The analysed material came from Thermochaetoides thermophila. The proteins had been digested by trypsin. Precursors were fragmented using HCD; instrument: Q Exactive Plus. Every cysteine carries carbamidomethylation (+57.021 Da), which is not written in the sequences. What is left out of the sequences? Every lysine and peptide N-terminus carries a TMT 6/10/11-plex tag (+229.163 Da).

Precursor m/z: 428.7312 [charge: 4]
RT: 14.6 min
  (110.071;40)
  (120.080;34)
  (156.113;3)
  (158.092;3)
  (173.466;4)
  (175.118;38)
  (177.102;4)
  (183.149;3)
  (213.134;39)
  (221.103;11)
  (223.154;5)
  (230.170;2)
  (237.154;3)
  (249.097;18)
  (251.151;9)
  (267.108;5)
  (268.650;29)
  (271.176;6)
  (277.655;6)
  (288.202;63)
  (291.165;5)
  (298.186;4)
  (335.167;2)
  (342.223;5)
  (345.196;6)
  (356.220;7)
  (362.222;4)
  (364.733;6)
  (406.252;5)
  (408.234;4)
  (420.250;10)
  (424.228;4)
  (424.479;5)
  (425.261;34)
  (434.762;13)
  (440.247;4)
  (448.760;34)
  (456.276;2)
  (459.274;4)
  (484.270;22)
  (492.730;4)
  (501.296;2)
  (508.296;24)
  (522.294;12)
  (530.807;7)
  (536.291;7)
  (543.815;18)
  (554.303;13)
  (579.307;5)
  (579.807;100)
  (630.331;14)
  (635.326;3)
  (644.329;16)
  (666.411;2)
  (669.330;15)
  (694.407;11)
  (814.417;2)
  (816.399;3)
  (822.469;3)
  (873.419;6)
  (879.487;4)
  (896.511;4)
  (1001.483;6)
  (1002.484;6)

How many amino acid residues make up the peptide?
The peptide has 12 residues.

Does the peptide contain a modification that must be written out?
No, nothing to report.

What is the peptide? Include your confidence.
DRPLQGFDEHIR [99%]

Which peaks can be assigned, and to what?
imm H = 110.071, imm F = 120.080, y1-NH3 = 158.092, y1 = 175.118, y3 2+ = 213.134, intact tag = 230.170, int. EH-H2O = 249.097, b2 2+ = 251.151, int. EH = 267.108, y4-H2O 2+ = 268.650, y2-NH3 = 271.176, y4 2+ = 277.655, y2 = 288.202, b3-NH3 2+ = 291.165, y5 2+ = 335.167, b1 = 345.196, b4 2+ = 356.220, y3-NH3 = 408.234, b5 2+ = 420.250, parent-H2O 4+ = 424.228, parent-NH3 4+ = 424.479, y3 = 425.261, b6-NH3 2+ = 440.247, b6 2+ = 448.760, b2-NH3 = 484.270, y8-NH3 2+ = 492.730, b2 = 501.296, b7 2+ = 522.294, y4-H2O = 536.291, y4 = 554.303, b8 2+ = 579.807, b9-H2O 2+ = 635.326, b9 2+ = 644.329, y5 = 669.330, b4-NH3 = 694.407, y6 = 816.399, b5-NH3 = 822.469, y7 = 873.419, b6-NH3 = 879.487, b6 = 896.511, y8 = 1001.483, y8 isotope = 1002.484